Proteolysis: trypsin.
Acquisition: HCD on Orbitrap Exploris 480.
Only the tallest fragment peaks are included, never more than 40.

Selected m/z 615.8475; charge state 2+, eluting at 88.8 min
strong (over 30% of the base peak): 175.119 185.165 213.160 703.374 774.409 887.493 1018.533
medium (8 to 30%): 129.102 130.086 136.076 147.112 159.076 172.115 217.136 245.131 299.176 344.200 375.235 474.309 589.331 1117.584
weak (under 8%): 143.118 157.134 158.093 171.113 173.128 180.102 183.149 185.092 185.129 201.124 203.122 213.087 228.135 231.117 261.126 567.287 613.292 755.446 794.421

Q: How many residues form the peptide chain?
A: Residue count: 11.

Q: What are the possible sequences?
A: LVMLANDVSLR
Probability correct: 99%

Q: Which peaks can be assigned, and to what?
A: 185.165 a2, 1018.533 y9, 774.409 y7, 213.160 b2, 887.493 y8, 703.374 y6, 175.119 y1, 217.136 internal ML-CO, 344.200 b3, 245.131 internal ML, 589.331 y5, 375.235 y3, 173.128 internal SL-CO, 157.134 internal LA-CO, 231.117 internal VM, 185.129 internal LA, 158.093 y1-NH3, 201.124 internal SL, 203.122 internal VM-CO

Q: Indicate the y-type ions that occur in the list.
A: y1, y3, y5, y6, y7, y8 and y9.

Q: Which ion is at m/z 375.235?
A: m/z 375.235 is y3: the last 3 residues (SLR), charge 1+.

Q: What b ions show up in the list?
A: b2 and b3.

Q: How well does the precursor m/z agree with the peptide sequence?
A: The calculated m/z is 615.8474, so the error is +0.2 ppm.